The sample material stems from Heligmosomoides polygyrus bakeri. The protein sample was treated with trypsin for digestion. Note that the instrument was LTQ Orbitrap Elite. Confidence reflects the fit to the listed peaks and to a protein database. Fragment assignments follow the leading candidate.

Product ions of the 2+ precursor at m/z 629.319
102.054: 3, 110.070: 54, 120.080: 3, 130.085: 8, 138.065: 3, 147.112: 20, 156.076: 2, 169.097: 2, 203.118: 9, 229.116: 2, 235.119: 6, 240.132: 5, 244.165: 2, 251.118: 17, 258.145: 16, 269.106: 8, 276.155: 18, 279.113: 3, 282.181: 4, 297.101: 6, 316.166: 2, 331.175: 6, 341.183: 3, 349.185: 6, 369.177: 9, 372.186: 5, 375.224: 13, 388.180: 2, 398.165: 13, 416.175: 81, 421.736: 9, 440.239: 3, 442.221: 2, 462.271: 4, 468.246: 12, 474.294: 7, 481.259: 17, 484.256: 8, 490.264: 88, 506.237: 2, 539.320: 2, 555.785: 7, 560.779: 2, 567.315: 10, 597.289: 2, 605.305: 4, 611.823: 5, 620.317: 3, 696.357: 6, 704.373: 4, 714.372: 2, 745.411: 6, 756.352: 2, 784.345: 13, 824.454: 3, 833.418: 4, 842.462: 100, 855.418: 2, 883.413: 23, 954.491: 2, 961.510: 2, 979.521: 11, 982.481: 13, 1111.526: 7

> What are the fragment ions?
110.07 [H immonium], 120.08 [F immonium], 130.09 [y1-NH3], 147.11 [y1], 229.12 [internal VQ[Deamidated]], 235.12 [internal HP], 251.12 [a2], 258.15 [y2-H2O], 269.11 [internal MH], 276.16 [y2], 279.11 [b2], 369.18 [internal PDGV], 375.22 [y3], 388.18 [a3], 398.17 [b3-H2O], 416.18 [b3], 421.74 [y8++], 468.25 [internal PDGVV], 474.29 [y4], 481.26 [y9-H2O++], 490.26 [y9++], 555.79 [y10++], 567.32 [internal PDGVVV], 620.32 [parent-H2O++], 745.41 [y7], 756.35 [a7], 784.35 [b7], 824.45 [y8-H2O], 842.46 [y8], 855.42 [a8], 883.41 [b8], 954.49 [a9], 961.51 [y9-H2O], 979.52 [y9], 982.48 [b9], 1111.53 [b10]

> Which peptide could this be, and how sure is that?
FMHPDGVVVQ[Deamidated]K [99%]